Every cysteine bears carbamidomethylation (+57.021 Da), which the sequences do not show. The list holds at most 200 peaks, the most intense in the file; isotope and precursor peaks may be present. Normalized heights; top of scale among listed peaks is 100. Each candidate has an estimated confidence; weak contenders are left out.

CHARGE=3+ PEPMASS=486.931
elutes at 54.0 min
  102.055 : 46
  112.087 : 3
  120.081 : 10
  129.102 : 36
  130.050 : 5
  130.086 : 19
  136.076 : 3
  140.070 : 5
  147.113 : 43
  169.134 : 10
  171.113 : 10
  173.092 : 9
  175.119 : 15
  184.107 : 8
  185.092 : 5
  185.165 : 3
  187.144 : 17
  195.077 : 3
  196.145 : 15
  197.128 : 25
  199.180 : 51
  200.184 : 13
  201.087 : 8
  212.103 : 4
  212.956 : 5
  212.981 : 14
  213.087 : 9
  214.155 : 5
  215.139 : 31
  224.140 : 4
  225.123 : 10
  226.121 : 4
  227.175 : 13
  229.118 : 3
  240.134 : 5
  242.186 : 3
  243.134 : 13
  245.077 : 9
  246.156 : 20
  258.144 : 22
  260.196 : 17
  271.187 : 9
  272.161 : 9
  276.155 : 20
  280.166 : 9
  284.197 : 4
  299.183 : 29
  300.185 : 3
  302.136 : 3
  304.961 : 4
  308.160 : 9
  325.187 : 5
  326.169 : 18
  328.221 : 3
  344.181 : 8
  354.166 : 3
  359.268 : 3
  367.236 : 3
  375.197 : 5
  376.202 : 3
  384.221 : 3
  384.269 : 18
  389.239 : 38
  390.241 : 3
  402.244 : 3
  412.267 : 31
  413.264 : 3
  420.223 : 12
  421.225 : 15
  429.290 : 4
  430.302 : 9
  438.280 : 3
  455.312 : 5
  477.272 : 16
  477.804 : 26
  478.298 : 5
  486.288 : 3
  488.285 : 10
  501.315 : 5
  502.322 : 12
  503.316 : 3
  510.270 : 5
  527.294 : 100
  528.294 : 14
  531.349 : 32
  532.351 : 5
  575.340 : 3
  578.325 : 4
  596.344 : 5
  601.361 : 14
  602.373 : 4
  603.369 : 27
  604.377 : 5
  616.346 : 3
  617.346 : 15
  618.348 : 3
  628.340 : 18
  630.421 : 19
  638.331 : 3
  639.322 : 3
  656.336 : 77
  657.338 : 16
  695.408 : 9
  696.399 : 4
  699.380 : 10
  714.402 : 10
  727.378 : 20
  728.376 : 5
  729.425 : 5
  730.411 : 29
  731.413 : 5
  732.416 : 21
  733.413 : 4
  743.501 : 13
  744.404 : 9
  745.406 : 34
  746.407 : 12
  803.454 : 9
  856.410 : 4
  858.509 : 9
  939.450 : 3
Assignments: y1+ +K = 147.113; y2+ +E = 276.155; y3+ +L = 389.239; y4+ +I = 502.322; y5+ +T = 603.369; y6+ +E = 732.416; y7+ +A = 803.454; b3+ +RAA = 299.183; b4+ +L = 412.267; b5+ +D = 527.294; b6+ +E = 656.336; b7+ +A = 727.378; b8+ +E = 856.410; y1-H2O+ = 129.102; y1-NH3+ = 130.086; y2-H2O+ = 258.144; y6-H2O+ = 714.402; b5-NH3+ = 510.270; b6-H2O+ = 638.331; b9-H2O+ = 939.450; a3+ = 271.187; a4+ = 384.269; a6+ = 628.340; a7+ = 699.380; int AET = 302.136; int ETI-H2O = 326.169; int TIL = 328.221; int ETI = 344.181; imm. E = 102.055; imm. R-NH3 = 112.087; b3+ isotope = 300.185; y3+ isotope = 390.241; b5+ isotope = 528.294; y5+ isotope = 604.377; b6+ isotope = 657.338; b7+ isotope = 728.376; y6+ isotope = 733.413
Peptide: RAALDEAETILEK, probability 0.99
Molecular formula: C62H107N17O23
Calculated monoisotopic mass: 1457.7726 Da
Share of listed intensity explained: 47%
Bond coverage: 10 of 12
From protein: F-actin cross-linking protein (DPMN_090261, A0A9D4KXE1)
Observed mass: 1457.771 Da
Probably co-isolated: IIGAPVWSK (2+, m/z 485.79): b2+ = 227.175; b3+ = 284.197; y3+ = 420.223; y5+ = 616.346; y7+ = 744.404

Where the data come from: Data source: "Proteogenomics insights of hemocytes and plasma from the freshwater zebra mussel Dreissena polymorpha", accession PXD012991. Sample origin: Dreissena polymorpha. Digestion: trypsin. Analysis was carried out on Q Exactive.